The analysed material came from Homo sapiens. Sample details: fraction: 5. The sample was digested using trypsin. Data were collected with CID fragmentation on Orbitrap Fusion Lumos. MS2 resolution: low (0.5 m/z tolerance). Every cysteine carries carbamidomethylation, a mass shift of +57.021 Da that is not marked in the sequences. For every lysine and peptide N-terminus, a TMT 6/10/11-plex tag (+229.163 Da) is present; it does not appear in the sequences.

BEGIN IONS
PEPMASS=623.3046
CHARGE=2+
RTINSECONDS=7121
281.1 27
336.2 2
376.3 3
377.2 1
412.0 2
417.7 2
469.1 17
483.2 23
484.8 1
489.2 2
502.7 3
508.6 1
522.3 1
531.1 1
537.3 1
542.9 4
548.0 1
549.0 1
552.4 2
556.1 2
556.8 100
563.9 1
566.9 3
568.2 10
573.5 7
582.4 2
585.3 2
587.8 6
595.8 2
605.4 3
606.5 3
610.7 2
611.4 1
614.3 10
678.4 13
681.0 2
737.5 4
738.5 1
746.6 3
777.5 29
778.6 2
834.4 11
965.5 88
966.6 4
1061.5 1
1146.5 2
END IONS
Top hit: YDGLVGMFD
Probability correct: 99%
Mods: only the fixed ones
Chemical formula: C54[13C]4H85N10[15N]O17S
Precursor mass error: -0.3 ppm
Bond coverage: 4 of 8
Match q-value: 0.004
Neutral mass: 1244.595 Da
Residues the ladder does not order: Y1-L4, F8-D9
Fragment matches: y2 = 281.1, y3 = 412.0, y4 = 469.1, y5 = 568.2, p-H2O^2+ = 614.3, b4 = 678.4, b5 = 777.5, b5 M+1 = 778.6, b6 = 834.4, b7 = 965.5, b7 M+1 = 966.6